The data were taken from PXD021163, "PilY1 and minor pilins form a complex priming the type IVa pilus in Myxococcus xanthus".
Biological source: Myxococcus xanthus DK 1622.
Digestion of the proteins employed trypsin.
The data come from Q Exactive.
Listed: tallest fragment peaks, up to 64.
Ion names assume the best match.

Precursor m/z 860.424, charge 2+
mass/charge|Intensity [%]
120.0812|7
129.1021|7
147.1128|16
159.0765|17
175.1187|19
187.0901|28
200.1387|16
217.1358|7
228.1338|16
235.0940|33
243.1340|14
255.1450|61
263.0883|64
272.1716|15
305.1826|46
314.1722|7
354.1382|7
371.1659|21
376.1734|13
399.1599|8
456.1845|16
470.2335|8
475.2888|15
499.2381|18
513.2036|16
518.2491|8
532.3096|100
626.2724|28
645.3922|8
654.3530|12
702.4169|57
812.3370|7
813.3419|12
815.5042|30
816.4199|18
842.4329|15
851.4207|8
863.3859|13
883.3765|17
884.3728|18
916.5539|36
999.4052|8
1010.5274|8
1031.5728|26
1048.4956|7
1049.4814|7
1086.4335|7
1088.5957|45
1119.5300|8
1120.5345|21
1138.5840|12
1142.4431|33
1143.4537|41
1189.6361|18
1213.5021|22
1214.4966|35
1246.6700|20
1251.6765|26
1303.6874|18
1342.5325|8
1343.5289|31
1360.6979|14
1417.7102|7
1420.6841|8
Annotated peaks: 147.1128: y1 +K; 305.1826: y3 +GT; 475.2888: y5 +GI; 532.3096: y6 +G; 645.3922: y7 +I; 702.4169: y8 +G; 815.5042: y9 +I; 916.5539: y10 +T; 1031.5728: y11 +D; 1088.5957: y12 +G; 1189.6361: y13 +T; 1246.6700: y14 +G; 1303.6874: y15 +G; 1360.6979: y16 +G; 159.0765: b2 +GT; 129.1021: y1-H2O; 399.1599: b6-H2O; 456.1845: b7-H2O; 513.2036: b8-H2O; 851.4207: precursor-H2O^2; 228.1338: internal GIG
Interpretation: GTSGGGGGTGDTIGIGGIGTK
Match confidence: 90%
Mods: none; Monoisotopic mass: 1718.8435 Da; Matched intensity: 41%; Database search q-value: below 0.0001; Protein's organism: Myxococcus xanthus; Measured neutral mass: 1718.833 Da; Order not fixed by the main ion series: G1-T2, S3-G5, G17-I18, G19-T20
Looks chimeric with: MMLEAGSDAADYQC[+57.0215]R/2 at m/z 859.35, with 175.1187: y1; 263.0883: b2; 376.1734: b3; 626.2724: y4; 812.3370: y6; 883.3765: y7; 1342.5325: y12